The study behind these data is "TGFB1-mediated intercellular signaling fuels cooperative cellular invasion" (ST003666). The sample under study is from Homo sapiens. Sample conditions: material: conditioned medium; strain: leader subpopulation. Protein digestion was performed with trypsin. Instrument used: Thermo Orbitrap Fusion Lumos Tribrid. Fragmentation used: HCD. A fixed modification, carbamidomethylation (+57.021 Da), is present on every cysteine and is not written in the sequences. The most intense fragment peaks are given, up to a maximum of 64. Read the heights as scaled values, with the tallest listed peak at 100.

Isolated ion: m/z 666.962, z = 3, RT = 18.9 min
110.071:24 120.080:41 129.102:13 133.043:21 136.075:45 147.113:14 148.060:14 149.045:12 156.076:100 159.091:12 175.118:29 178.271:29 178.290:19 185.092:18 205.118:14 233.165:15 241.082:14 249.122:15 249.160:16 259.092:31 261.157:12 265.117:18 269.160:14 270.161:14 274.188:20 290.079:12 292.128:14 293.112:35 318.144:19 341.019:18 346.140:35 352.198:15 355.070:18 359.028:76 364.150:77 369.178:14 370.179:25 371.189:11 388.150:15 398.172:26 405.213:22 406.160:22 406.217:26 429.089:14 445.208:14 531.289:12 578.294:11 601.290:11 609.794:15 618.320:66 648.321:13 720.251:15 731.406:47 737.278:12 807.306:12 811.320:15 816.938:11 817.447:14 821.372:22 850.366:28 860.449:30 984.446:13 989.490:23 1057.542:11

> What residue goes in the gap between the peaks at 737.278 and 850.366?
For a gap of 113.088, the match is leucine or isoleucine (L/I), with residue mass 113.084.

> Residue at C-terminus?
Arginine [R].

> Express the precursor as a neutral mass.
Neutral mass: 1997.864 Da; formula: (m/z − 1.00728) × 3.

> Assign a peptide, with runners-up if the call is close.
1. NPCHNGGLCEEISQEVR | firm

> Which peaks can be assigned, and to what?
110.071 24 immonium H
120.080 41 n/a
129.102 13 n/a
133.043 21 immonium C(cam)
136.075 45 n/a
147.113 14 n/a
148.060 14 n/a
149.045 12 n/a
156.076 100 n/a
159.091 12 n/a
175.118 29 y1
178.271 29 n/a
178.290 19 n/a
185.092 18 n/a
205.118 14 n/a
233.165 15 n/a
241.082 14 n/a
249.122 15 n/a
249.160 16 n/a
259.092 31 n/a
261.157 12 n/a
265.117 18 n/a
269.160 14 n/a
270.161 14 n/a
274.188 20 y2
290.079 12 n/a
292.128 14 n/a
293.112 35 n/a
318.144 19 n/a
341.019 18 n/a
346.140 35 n/a
352.198 15 n/a
355.070 18 n/a
359.028 76 n/a
364.150 77 n/a
369.178 14 n/a
370.179 25 n/a
371.189 11 n/a
388.150 15 n/a
398.172 26 n/a
405.213 22 n/a
406.160 22 n/a
406.217 26 n/a
429.089 14 n/a
445.208 14 n/a
531.289 12 y4
578.294 11 n/a
601.290 11 y5-NH3
609.794 15 n/a
618.320 66 y5
648.321 13 n/a
720.251 15 b7-NH3
731.406 47 y6
737.278 12 b7
807.306 12 n/a
811.320 15 n/a
816.938 11 n/a
817.447 14 n/a
821.372 22 n/a
850.366 28 b8
860.449 30 y7
984.446 13 n/a
989.490 23 y8
1057.542 11 n/a

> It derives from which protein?
Lactadherin (MFGE8, Q08431), residues 30 to 46.

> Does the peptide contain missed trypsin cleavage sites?
It has none.

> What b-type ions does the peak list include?
b7 and b8.

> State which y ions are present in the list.
y1, y2, y4, y5, y6, y7 and y8.